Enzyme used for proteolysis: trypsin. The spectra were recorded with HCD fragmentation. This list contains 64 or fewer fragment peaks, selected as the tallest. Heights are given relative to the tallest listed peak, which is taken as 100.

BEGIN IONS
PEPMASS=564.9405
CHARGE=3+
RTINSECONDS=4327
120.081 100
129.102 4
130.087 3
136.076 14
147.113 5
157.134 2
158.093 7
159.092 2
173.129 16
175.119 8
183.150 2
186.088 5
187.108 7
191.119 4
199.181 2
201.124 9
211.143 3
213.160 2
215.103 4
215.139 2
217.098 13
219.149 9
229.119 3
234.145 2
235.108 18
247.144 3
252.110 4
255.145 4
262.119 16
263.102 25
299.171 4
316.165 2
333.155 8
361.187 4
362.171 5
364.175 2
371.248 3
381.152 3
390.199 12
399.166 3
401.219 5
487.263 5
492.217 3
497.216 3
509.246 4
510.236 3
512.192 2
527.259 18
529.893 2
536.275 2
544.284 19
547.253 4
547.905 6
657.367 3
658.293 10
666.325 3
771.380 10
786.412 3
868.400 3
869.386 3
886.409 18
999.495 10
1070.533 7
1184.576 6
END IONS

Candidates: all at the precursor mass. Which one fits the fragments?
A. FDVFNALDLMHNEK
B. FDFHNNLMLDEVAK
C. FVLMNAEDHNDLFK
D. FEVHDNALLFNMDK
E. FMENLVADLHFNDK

Chosen: A (FDVFNALDLMHNEK). How many b and y ions does each candidate match? 13 for A, 2 for B, 2 for C, 1 for D and 1 for E.

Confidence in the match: 0.99
Peak annotations:
immonium F: 120.081
y(1)-H2O: 129.102
y(1)-NH3: 130.087
y(1): 147.113
internal NA-CO: 158.093
internal NA: 186.088
internal DV-CO: 187.108
internal LD-CO: 201.124
internal DV: 215.103
internal VF-CO: 219.149
internal LD: 229.119
a(2): 235.108
internal VF: 247.144
internal HN: 252.110
internal FN: 262.119
b(2): 263.102
internal NAL: 299.171
internal FNA: 333.155
internal VFN: 361.187
b(3): 362.171
internal HNE: 381.152
y(3): 390.199
internal DLMH: 497.216
b(4): 509.246
y(4)-NH3: 510.236
internal MHNE: 512.192
y(4): 527.259
y(5): 658.293
y(11)++: 666.325
y(6): 771.380
y(7)-H2O: 868.400
y(7)-NH3: 869.386
y(7): 886.409
y(8): 999.495
y(9): 1070.533
y(10): 1184.576